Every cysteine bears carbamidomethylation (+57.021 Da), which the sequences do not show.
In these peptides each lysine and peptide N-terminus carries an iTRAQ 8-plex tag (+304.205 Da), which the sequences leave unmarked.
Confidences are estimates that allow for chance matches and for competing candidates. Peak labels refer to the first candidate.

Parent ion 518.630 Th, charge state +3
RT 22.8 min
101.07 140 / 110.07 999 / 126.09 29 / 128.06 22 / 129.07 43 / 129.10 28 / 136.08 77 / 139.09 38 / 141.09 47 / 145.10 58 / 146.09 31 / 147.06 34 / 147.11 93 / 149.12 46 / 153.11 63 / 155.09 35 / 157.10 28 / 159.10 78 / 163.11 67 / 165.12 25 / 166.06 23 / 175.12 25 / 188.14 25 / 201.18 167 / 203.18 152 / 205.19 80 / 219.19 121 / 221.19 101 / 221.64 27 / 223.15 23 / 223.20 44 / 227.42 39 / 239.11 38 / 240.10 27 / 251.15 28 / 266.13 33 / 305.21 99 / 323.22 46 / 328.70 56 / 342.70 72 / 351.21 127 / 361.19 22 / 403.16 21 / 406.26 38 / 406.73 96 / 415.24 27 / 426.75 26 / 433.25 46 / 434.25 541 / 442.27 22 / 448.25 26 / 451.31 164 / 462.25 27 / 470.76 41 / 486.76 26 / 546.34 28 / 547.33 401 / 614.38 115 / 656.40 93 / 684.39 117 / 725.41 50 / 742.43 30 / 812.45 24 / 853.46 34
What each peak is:
| m/z | ion |
|---|---|
| 451.31 | y1 |
| 614.38 | y2 |
| 742.43 | y3 |
| 434.25 | b1 |
| 547.33 | b2 |
| 684.39 | b3 |
| 342.70 | b3^2+ |
| 812.45 | b4 |
| 406.73 | b4^2+ |
| 470.76 | b5^2+ |
| 725.41 | y3-NH3 |
| 853.46 | y4-NH3 |
| 462.25 | b5-NH3^2+ |
| 406.26 | a1 |
| 656.40 | a3 |
| 223.15 | int. LH-CO |
| 251.15 | int. LH |
| 101.07 | imm. Q |
| 110.07 | imm. H |
| 136.08 | imm. Y |
| 305.21 | intact tag |
Leading candidate: ELHQQYK, 98%
Calculated monoisotopic mass: 1552.8823 Da
Explained intensity: 60%
Cleavages seen: 6 of 6
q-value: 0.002
Order taken from the database: none

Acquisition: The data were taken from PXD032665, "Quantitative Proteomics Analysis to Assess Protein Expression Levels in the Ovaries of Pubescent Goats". The sample was obtained from Capra hircus. The sample was digested using trypsin. Run on Q Exactive HF.